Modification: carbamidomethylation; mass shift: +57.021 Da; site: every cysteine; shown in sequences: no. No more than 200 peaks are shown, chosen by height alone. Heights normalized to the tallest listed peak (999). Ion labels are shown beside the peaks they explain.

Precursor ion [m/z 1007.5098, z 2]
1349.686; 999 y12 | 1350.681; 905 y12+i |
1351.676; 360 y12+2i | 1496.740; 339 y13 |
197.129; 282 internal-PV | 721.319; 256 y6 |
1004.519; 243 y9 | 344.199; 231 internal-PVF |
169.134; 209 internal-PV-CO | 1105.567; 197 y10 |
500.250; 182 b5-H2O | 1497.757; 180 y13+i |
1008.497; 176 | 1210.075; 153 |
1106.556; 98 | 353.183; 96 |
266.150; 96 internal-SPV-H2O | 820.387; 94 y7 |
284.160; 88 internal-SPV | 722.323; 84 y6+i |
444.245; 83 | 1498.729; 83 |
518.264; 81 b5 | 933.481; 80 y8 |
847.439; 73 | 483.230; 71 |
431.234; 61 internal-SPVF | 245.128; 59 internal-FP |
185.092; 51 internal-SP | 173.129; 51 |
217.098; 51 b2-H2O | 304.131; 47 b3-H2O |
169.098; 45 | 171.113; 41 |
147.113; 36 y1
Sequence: FSSPVFPFTAIVGQEEMK (very likely, 90%)
PTMs: none
Calculated mass: 2012.9918 Da
Bonds covered: 8 of 17
From protein: Mg-protoporphyrin IX chelatase (chlI, A0T0S0)
Precursor neutral mass: 2013.005 Da
Order not shown by the fragments: F1-V5, P7-F8, G13-M17

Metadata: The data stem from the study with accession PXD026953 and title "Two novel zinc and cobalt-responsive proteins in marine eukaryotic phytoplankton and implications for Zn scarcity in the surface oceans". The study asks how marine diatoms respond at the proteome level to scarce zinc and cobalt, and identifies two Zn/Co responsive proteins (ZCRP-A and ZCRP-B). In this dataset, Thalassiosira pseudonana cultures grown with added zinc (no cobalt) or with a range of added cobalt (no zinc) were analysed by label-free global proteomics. The sample: organism: Thalassiosira pseudonana; strain: CCMP1335; material: whole cells; treatment: zinc added (no cobalt); time: log phase; medium: EDTA-buffered trace metal seawater medium. The digest was prepared with trypsin. Acquisition instrument: Q Exactive.